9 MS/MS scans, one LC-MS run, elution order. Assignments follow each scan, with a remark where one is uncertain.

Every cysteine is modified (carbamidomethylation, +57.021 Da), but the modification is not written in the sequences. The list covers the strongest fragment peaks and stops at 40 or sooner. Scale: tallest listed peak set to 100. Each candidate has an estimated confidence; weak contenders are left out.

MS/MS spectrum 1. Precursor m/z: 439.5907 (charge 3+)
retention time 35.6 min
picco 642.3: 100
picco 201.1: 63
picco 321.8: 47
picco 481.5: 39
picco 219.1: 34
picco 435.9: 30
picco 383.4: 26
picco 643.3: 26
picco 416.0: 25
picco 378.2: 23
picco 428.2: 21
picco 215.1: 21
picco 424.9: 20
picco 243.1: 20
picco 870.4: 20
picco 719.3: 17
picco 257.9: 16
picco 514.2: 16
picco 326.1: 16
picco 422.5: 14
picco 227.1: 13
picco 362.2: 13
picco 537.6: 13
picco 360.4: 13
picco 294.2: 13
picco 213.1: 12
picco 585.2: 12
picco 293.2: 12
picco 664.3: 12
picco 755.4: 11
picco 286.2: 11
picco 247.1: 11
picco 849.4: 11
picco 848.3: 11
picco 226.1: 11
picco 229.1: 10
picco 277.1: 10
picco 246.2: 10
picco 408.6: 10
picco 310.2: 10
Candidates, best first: none found
Measured neutral mass: 1315.750 Da

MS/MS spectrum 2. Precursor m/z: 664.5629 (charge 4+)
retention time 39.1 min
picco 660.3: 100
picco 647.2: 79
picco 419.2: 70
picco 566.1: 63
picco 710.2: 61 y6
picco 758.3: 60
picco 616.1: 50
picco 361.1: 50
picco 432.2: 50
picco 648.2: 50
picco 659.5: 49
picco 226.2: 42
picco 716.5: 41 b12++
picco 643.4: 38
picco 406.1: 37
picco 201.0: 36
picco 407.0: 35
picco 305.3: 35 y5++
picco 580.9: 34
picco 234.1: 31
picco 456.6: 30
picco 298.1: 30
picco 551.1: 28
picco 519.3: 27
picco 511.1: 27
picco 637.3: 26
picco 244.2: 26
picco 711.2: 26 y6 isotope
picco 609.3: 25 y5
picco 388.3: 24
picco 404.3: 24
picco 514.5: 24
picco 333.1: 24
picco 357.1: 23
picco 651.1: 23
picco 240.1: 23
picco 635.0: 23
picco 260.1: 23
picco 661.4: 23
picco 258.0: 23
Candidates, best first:
#1 YENAK(but)HSDDMGITAENVTVDFTK: speculative
Measured neutral mass: 2654.222 Da

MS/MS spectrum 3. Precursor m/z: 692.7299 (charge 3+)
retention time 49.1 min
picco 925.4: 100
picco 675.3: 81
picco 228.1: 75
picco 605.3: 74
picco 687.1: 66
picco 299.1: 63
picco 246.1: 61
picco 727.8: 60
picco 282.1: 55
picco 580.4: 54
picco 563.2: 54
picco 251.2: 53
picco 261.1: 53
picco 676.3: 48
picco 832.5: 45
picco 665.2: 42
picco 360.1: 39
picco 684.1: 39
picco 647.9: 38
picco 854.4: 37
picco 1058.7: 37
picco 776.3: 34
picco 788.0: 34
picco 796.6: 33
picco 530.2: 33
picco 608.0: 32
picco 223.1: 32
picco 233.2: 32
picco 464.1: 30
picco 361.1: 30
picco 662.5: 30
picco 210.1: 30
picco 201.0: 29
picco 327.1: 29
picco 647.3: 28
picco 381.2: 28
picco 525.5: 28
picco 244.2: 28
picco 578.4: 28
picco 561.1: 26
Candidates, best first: none found
Measured neutral mass: 2075.168 Da

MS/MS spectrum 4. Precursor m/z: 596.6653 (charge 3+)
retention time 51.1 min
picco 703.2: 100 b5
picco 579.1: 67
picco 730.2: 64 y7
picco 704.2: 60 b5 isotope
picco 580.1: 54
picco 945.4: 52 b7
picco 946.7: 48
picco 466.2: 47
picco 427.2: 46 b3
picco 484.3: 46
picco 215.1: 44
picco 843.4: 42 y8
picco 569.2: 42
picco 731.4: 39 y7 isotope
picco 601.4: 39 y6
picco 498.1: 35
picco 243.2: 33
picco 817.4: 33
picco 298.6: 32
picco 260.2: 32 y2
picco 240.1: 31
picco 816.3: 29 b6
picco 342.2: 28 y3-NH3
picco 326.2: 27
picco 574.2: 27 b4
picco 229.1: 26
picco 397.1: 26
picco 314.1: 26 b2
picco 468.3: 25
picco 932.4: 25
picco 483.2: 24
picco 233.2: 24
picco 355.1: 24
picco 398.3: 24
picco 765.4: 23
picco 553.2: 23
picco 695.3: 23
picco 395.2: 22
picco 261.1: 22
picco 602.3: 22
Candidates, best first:
#1 K(but)DLFELELENGAVLK: good
Formula: C82H134N18O26; Taxon: Bacillus subtilis; Measured neutral mass: 1786.974 Da

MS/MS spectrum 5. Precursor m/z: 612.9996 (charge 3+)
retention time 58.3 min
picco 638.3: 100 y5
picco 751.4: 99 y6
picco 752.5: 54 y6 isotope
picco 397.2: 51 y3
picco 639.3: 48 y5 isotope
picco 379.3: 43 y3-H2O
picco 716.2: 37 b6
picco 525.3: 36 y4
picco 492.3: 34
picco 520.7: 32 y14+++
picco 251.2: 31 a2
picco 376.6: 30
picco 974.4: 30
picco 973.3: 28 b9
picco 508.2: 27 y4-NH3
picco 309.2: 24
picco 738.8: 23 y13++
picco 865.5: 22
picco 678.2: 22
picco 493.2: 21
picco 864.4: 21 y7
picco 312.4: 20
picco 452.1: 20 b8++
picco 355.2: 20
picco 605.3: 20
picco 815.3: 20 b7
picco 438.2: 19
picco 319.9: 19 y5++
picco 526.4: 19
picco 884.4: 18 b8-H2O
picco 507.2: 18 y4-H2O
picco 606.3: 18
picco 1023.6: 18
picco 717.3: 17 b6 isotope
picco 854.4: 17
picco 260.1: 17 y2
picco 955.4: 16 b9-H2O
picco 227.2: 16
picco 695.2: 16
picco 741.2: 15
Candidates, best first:
#1 DYT(-h2o)PQEVSAIILQHLK: tentative
#2 D(-h2o)YTPQEVSAIILQHLK: speculative
#3 DYTPQEVS(-h2o)AIILQHLK: speculative
#4 DYTPQE(-h2o)VSAIILQHLK: speculative
Taxon: Bacillus subtilis; Measured neutral mass: 1835.977 Da

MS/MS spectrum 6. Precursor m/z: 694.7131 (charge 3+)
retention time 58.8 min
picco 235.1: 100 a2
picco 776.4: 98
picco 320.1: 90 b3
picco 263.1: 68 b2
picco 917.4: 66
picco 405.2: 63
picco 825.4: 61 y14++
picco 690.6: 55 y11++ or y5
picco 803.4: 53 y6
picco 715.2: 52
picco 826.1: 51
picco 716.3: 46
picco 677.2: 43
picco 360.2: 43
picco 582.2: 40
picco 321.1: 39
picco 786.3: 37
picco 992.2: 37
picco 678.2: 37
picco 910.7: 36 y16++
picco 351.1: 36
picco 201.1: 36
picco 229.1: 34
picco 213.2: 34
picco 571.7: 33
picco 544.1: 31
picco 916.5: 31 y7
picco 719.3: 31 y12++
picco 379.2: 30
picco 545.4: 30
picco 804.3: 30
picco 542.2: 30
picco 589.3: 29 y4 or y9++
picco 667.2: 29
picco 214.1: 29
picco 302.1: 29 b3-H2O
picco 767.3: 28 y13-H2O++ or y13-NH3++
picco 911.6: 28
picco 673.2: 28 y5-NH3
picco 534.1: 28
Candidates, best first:
#1 MMGIVNGTTNFILTK(but)MIK: fair
Measured neutral mass: 2081.117 Da

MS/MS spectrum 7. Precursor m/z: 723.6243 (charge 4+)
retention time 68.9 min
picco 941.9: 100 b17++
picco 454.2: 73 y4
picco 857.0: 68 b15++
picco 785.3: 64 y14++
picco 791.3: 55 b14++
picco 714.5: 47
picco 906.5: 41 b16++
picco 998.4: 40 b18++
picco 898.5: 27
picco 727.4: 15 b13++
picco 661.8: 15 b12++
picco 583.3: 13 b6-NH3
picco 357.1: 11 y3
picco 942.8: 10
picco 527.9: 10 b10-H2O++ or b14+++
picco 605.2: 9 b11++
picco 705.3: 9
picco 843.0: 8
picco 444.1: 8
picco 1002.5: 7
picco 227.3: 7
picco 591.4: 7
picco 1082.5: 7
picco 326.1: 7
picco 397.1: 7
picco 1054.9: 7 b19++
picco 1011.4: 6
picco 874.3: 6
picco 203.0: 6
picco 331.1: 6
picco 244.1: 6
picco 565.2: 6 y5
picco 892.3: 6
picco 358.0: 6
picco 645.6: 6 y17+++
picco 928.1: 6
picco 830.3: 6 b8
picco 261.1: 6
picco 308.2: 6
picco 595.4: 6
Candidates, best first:
#1 SGALRDMVQNHIMQMVALLAM(ox)E(-h2o)PPIK: fair
Measured neutral mass: 2890.468 Da

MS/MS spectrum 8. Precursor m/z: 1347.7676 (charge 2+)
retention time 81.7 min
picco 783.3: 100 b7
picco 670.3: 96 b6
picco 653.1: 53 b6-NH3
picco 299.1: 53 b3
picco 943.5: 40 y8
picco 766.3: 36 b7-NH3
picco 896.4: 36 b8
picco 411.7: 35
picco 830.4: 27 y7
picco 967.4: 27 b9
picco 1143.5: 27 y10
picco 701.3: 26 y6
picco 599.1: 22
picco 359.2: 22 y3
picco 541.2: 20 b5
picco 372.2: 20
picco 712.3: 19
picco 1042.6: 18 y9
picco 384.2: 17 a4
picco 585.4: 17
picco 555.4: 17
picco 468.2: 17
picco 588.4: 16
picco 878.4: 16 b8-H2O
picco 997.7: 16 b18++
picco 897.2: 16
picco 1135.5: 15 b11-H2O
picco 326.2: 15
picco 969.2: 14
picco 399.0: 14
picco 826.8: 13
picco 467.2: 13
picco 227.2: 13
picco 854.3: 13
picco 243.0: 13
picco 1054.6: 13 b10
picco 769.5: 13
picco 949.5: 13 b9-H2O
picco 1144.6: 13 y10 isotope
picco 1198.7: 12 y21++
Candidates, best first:
#1 ALNIEEIIASVK(but)EATVLELNDLVK: good
Formula: C121H208N28O40; Taxon: Bacillus subtilis; Measured neutral mass: 2693.521 Da

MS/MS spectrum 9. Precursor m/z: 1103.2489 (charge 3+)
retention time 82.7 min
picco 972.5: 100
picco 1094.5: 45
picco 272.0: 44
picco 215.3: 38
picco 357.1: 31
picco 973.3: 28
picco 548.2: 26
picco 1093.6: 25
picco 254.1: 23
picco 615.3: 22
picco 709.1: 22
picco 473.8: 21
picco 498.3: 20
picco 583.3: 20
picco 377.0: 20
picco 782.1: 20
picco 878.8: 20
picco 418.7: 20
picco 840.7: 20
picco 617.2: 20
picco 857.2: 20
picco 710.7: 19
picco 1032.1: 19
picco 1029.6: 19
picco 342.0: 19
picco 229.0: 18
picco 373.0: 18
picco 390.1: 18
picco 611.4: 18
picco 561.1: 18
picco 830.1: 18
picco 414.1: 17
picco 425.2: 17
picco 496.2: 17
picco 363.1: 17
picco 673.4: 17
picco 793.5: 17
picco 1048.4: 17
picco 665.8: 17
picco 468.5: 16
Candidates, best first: none found
Measured neutral mass: 3306.725 Da

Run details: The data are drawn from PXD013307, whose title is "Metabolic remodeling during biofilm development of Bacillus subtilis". Taxon: Bacillus subtilis subsp. subtilis NCIB 3610 = ATCC 6051 = DSM 10. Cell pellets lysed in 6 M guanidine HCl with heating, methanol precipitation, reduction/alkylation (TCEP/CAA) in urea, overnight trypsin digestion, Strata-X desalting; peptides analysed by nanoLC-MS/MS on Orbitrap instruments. Recorded for this sample: strain: NCIB 3610; material: pellicle biofilm cells; time: 28 h. The proteins were cleaved with trypsin. The spectra were recorded with HCD fragmentation. Fragment masses are of low resolution, good to about 0.5 m/z.